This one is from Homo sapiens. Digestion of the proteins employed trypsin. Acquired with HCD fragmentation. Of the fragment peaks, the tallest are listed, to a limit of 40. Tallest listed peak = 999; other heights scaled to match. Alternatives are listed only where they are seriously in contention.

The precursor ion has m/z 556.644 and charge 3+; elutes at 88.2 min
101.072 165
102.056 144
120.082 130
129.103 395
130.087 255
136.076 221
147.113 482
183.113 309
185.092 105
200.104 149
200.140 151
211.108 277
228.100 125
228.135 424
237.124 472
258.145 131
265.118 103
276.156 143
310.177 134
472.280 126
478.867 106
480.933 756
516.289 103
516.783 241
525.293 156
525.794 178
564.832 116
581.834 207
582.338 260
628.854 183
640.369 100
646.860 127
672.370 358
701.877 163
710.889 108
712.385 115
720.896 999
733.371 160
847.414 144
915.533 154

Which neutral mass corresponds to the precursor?
In daltons, 1666.910, from (m/z − 1.00728) × 3.

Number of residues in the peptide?
It has 15 residues.

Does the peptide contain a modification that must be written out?
The answer is no.

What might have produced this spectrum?
- LNPSQNVAVREALEK, high, 99%

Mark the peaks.
y1 (147.113), y2 (276.156), y8 (915.533), y11++ (628.854), y12++ (672.370), y13++ (720.896), y13+++ (480.933), b2 (228.135), y1-H2O (129.103), y1-NH3 (130.087), y2-H2O (258.145), y13-NH3++ (712.385), b2-NH3 (211.108), a2 (200.140), PS internal (185.092), Imm-Q (101.072), Imm-E (102.056)